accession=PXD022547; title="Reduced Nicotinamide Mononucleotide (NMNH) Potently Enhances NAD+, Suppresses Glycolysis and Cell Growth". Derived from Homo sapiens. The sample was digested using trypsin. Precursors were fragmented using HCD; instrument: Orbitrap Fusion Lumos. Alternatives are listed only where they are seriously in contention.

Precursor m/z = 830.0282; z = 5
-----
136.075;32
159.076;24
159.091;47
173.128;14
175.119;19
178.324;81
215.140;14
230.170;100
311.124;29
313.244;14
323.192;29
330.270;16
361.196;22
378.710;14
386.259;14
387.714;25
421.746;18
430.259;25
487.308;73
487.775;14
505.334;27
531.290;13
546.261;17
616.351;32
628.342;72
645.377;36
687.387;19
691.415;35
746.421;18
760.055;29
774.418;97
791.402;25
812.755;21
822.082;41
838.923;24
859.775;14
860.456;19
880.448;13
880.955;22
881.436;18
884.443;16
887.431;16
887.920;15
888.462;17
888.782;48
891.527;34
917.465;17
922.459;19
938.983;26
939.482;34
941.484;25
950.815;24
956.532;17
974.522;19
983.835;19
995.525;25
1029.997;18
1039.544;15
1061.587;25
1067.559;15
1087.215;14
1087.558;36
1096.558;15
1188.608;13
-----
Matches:
- SAEK[TMT6plex]EISLWFK[TMT6plex]PEELVDYK[TMT6plex]SC[Carbamidomethyl]AHDWVYE: 60%
- something unlisted: 40%
Neutral mass: 4145.105 Da
Marked peaks:
- imm Y, 136.075
- b2, 159.076
- imm W, 159.091
- whole tag, 230.170
- y2, 311.124
- b4^2+, 323.192
- b5-H2O^2+, 378.710
- b5^2+, 387.714
- b7^2+, 487.775
- int(EK[TMT6plex]E), 616.351
- b4-NH3, 628.342
- b4, 645.377
- int(AEK[TMT6plex]E), 687.387
- int(WFK[TMT6plex]), 691.415
- a5, 746.421
- b5, 774.418
- b7-H2O, 956.532
- b7, 974.522
- y22^3+, 1087.215
- y22^3+ 13C, 1087.558